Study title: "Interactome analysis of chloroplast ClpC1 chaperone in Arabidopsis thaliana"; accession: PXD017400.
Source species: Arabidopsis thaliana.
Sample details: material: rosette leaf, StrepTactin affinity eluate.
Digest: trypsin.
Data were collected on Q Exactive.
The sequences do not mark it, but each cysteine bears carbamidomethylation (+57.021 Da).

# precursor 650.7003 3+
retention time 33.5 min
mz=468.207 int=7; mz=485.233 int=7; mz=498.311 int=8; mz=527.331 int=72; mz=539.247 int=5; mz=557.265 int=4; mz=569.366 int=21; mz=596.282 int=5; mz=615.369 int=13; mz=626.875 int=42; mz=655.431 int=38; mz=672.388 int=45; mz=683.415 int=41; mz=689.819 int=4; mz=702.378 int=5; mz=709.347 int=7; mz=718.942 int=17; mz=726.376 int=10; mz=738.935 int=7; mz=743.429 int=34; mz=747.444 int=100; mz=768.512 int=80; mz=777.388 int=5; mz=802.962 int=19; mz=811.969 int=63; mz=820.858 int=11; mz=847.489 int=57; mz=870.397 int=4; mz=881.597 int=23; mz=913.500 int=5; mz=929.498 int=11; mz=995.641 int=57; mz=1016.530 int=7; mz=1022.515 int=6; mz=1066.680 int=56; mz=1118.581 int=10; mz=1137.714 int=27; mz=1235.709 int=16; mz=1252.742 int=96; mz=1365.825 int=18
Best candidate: GAGAAEGAIDAANILKPALAR, probability 99%
Precursor mass error: +4.9 ppm | Intensity explained: 80% | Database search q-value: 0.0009 | Observed mass: 1949.079 Da | Cleavage: one end was not made by the enzyme | Order not fixed by the main ion series: G1-A4, P17-R21
Interpreted peaks:
527.33: y5
569.37: y11^2
626.88: y12^2
655.43: y6
683.42: y13^2
718.94: y14^2
738.94: y15-NH3^2
747.44: y15^2
768.51: y7
802.96: y16-H2O^2
811.97: y16^2
847.49: y17^2
881.60: y8
995.64: y9
1066.68: y10
1137.71: y11
1235.71: y12-NH3
1252.74: y12
1365.83: y13